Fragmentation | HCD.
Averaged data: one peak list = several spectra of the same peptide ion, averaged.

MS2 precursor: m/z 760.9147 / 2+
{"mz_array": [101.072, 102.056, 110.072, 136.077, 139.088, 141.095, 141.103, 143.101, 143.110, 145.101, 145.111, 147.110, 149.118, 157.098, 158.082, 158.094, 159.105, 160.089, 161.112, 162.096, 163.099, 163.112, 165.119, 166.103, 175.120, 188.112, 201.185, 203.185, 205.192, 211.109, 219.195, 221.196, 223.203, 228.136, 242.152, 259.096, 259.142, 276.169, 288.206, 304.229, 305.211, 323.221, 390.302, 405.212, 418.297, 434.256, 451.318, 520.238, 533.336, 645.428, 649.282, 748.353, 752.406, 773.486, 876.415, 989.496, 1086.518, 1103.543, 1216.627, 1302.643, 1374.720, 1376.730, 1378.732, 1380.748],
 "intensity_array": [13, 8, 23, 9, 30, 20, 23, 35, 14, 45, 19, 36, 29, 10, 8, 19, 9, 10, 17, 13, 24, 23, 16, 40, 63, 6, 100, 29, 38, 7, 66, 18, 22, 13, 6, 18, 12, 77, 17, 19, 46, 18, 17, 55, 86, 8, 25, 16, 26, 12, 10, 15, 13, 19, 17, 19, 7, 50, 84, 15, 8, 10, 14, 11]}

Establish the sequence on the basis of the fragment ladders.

The precursor ion at m/z 760.9147 carries charge 2+, so its neutral mass is 1519.815 Da.

y ladder as read from the C-terminus, with water plus a proton (19.018) as the base:
y1 175.120: +156.102 = R
y2 276.169: +101.049 = T
y3 405.212: +129.043 = E
y4 520.238: +115.026 = D
y5 649.282: +129.044 = E
y6 748.353: +99.071 = V
y7 876.415: +128.062 = Q
y8 989.496: +113.081 = L/I
y9 1103.543: +114.047 = N
Last y ion to MH+: 417.28 = L/I with the terminal +304.21

b-ion ladder, read starting at the N-terminus, from a single proton (1.007):
b1 418.297: +417.290 = L/I with the terminal +304.21
b3 645.428: +227.131 = tentatively A + R, or L/I + N, or Q + V, order unknown
b4 773.486: +128.058 = Q

The peptide that matches is [+304.2054]-LNLQVEDETR, with a calculated mass of 1519.815 Da. The mass differences alone cannot distinguish L from I.

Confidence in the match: high
Fragment ions:
- imm. Q, 101.072
- imm. E, 102.056
- y1-17, 158.094
- y1, 175.120
- y2-17, 259.142
- y2, 276.169
- whole tag, 305.211
- a1, 390.302
- y3, 405.212
- b1, 418.297
- y4, 520.238
- b3, 645.428
- y5, 649.282
- y6, 748.353
- p-17^2, 752.406
- b4, 773.486
- y7, 876.415
- y8, 989.496
- y9-17, 1086.518
- y9, 1103.543